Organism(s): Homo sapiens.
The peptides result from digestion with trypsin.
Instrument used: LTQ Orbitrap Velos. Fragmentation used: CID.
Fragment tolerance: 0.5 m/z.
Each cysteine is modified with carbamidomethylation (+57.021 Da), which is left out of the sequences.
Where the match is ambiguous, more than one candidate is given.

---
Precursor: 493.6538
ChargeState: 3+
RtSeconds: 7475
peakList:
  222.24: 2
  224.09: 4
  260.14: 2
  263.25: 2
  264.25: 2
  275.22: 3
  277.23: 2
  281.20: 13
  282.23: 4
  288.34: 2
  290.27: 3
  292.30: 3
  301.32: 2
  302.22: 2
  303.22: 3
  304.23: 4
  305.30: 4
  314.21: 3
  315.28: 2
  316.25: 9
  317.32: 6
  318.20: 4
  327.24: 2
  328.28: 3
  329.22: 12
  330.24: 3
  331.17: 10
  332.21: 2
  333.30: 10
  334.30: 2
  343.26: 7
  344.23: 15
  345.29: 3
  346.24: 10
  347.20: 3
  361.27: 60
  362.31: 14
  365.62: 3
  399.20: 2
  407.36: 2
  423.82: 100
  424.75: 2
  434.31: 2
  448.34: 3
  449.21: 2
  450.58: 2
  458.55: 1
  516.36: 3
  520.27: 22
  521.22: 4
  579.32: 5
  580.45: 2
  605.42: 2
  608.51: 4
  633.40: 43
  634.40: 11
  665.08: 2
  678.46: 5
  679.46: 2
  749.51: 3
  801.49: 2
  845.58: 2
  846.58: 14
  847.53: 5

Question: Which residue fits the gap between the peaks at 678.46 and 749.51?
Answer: Here the gap is 71.05, a match for alanine (A) with its residue mass of 71.04.

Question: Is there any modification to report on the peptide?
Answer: Yep: a SILAC label on K14.

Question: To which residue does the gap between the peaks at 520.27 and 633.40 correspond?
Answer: They sit 113.13 apart, and that matches leucine or isoleucine (L/I) (residue mass 113.08).

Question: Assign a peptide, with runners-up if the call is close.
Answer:
1. HLGVILPAVMLALK[+4.0251] | 99%

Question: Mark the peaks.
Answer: 448.34: y4, 579.32: y5, 678.46: y6, 749.51: y7, 846.58: y8, 423.82: y8²⁺, 520.27: b5, 633.40: b6, 801.49: b8, 516.36: b10²⁺, 608.51: b12²⁺, 521.22: b5 13C, 580.45: y5 13C, 634.40: b6 13C, 679.46: y6 13C, 847.53: y8 13C

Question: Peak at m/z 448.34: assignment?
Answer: At m/z 448.34: y4, corresponding to the last 4 residues (LALK), charge 1+.

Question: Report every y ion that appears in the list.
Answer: y4, y5, y6, y7 and y8.

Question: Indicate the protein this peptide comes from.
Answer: Stalled ribosome sensor GCN1 (GCN1, Q92616), residues 2108 to 2121.

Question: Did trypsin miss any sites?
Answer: Zero missed sites.